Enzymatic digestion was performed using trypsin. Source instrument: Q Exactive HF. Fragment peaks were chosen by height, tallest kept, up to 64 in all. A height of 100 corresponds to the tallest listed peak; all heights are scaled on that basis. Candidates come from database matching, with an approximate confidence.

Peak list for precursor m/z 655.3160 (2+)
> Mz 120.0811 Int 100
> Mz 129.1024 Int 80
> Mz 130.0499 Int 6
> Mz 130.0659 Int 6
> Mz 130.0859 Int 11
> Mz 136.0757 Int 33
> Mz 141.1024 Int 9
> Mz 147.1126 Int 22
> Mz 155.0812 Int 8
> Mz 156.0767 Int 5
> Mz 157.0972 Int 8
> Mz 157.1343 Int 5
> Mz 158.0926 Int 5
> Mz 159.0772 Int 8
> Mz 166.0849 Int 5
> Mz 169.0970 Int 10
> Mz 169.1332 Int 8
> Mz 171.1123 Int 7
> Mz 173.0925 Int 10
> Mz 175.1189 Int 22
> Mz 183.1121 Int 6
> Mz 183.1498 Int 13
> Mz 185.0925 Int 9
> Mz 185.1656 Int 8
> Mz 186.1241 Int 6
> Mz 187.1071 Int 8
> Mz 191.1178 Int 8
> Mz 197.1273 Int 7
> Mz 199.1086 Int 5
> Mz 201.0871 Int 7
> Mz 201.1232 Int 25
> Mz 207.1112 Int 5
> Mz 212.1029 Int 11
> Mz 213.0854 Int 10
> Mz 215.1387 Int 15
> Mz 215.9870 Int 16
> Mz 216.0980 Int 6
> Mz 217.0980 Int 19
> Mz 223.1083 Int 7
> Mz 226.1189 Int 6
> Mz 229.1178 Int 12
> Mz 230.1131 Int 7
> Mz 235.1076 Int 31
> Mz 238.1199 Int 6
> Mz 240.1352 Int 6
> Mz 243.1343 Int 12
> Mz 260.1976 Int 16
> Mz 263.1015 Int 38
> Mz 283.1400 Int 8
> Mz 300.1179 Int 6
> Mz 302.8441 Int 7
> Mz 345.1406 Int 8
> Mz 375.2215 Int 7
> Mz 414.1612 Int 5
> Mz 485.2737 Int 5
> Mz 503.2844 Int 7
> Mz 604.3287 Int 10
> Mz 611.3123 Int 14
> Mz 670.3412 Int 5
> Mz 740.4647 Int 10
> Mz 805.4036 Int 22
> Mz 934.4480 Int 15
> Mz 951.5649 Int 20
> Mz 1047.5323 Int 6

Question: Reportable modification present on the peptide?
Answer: Negative.

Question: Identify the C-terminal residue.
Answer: Lysine, K.

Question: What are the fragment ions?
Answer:
* 120.08 = imm. F
* 129.10 = y1-H2O
* 130.09 = y1-NH3
* 147.11 = y1
* 235.11 = a2
* 260.20 = y2
* 263.10 = b2
* 345.14 = internal-TQD
* 375.22 = y3
* 485.27 = y4-H2O
* 503.28 = y4
* 604.33 = y5
* 805.40 = y7
* 934.45 = y8
* 1047.53 = y9

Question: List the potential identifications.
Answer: FDLESNTQDLK (prob. 99%)

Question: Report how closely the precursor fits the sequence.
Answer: Calculated m/z 655.3172 implies an error of -1.8 ppm.

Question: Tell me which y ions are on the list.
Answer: y1, y2, y3, y4, y5, y7, y8 and y9.

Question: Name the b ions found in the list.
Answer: b2.